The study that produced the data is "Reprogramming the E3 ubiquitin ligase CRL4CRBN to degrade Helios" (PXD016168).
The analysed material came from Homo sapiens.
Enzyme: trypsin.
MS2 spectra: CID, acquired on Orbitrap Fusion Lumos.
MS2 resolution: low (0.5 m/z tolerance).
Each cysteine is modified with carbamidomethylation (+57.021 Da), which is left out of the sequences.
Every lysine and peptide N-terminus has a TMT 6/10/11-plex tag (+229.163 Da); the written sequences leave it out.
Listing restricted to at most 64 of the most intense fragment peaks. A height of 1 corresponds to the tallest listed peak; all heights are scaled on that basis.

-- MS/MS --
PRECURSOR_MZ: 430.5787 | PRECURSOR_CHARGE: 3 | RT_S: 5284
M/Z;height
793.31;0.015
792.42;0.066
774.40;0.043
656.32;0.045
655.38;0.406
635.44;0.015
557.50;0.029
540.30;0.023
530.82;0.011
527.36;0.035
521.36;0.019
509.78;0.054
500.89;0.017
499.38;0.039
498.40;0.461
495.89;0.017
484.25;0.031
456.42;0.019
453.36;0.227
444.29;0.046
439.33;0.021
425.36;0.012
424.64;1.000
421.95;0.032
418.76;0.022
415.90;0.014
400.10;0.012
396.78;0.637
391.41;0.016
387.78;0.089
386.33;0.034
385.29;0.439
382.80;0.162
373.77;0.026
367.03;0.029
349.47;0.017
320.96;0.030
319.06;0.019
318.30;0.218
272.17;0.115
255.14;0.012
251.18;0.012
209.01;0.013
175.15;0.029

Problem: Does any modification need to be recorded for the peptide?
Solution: No modifications to list.

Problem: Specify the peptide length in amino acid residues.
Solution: It has 8 residues.

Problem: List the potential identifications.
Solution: YFDHLIPR [99%]

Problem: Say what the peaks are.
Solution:
175.15	y1
272.17	y2
318.30	y5(2+)
385.29	y3
386.33	y3 13C
387.78	b4-18(2+)
396.78	b4(2+)
424.64	p-18(3+)
444.29	b5-18(2+)
453.36	b5(2+)
498.40	y4
499.38	y4 13C
509.78	b6(2+)
540.30	b2
635.44	y5
655.38	b3
656.32	b3 13C
774.40	b4-18
792.42	b4
793.31	b4 13C

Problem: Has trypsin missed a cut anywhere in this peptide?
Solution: Missed sites: 0.

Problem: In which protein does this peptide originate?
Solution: Beta-galactosidase-1-like protein 3 (GLB1L3, Q8NCI6), residues 200 to 207.

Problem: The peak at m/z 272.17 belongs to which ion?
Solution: Peak m/z 272.17 -> y2: the last 2 residues (PR), charge 1+.